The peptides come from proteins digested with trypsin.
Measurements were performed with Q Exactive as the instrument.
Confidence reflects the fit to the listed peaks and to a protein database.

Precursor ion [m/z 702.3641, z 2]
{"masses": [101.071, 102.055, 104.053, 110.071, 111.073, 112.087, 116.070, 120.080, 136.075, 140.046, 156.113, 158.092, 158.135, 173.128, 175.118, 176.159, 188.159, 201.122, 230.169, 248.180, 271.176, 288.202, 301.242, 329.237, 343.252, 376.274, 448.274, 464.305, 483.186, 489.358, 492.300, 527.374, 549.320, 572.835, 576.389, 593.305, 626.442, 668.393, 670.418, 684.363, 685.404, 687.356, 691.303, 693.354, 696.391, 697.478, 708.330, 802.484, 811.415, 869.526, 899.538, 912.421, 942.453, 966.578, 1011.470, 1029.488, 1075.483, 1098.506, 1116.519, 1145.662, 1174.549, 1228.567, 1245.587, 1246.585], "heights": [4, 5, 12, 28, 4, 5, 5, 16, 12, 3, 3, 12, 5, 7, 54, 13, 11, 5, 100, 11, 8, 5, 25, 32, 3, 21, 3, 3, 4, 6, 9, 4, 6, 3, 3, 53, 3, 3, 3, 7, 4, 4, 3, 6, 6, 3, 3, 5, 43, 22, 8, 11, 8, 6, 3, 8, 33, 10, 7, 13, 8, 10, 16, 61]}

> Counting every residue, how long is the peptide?
10 residues in total.

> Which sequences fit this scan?
(+229.16)-VYGFDMSSIR
Reliability: confident

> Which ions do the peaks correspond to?
175.118 y_1 | 288.202 y_2 | 593.305 y_5 | 708.330 y_6 | 912.421 y_8 | 1075.483 y_9 | 329.237 b_1 | 492.300 b_2 | 549.320 b_3 | 696.391 b_4 | 811.415 b_5 | 942.453 b_6 | 1029.488 b_7 | 1116.519 b_8 | 158.092 y_1-NH3 | 271.176 y_2-NH3 | 691.303 y_6-NH3 | 1011.470 b_7-H2O | 1098.506 b_8-H2O | 301.242 a_1 | 464.305 a_2 | 668.393 a_4 | 693.354 prec-H2O++ | 173.128 internal-SI-CO | 201.122 internal-SI | 483.186 internal-YGFD | 104.053 imm. M | 112.087 imm. R-NH3 | 120.080 imm. F | 136.075 imm. Y | 230.169 whole tag

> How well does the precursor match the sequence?
m/z calculated: 702.3632. Resulting error: +1.3 ppm.